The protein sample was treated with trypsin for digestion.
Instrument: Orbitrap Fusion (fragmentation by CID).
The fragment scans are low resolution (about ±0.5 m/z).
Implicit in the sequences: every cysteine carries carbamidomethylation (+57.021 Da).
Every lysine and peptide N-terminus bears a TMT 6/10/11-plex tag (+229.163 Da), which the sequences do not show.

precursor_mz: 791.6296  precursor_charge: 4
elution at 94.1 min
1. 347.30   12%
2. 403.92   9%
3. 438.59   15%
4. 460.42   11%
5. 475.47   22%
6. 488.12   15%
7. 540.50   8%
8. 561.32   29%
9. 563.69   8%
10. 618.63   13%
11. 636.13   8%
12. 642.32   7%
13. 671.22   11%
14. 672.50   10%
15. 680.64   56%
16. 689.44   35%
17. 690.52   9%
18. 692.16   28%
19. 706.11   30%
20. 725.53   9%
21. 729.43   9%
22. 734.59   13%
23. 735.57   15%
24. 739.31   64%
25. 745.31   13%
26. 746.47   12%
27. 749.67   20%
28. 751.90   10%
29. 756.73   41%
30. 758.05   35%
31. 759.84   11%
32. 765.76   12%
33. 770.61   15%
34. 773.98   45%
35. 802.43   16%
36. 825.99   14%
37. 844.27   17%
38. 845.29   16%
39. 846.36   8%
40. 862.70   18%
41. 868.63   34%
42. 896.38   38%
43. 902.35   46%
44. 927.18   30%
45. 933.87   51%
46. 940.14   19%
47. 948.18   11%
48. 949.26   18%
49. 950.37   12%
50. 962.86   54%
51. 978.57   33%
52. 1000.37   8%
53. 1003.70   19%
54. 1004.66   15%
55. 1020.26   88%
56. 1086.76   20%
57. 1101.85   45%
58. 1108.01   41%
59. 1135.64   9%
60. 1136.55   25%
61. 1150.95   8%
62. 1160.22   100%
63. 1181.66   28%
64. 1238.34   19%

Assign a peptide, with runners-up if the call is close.
HPDGVASVSFRDPEEADYCIQTLDGR (0.99)

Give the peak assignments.
347.30  y3 +DGR
460.42  y4 +L
561.32  y5 +T
689.44  y6 +Q
802.43  y7 +I
563.69  y9++ +YC
1086.76  y18++
758.05  y19+++ +V
735.57  b5
403.92  b6++ +A
540.50  b9++ +SVS
692.16  b11++ +FR
749.67  b12++ +D
927.18  b15++ +PEE
962.86  b16++ +A
642.32  b16+++
1020.26  b17++ +D
680.64  b17+++
1101.85  b18++ +Y
1181.66  b19++ +C
1238.34  b20++ +I
868.63  b21+++ +Q
902.35  b22+++ +T
940.14  b23+++ +L
978.57  b24+++ +D
862.70  b14++ or y23+++
690.52  y6 isotope

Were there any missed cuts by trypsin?
The peptide has 1, after R11.

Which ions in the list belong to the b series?
b5, b6, b9, b11, b12, b15, b16, b17, b18, b19, b20, b21, b22, b23 and b24.

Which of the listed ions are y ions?
y3, y4, y5, y6, y7, y9, y18 and y19.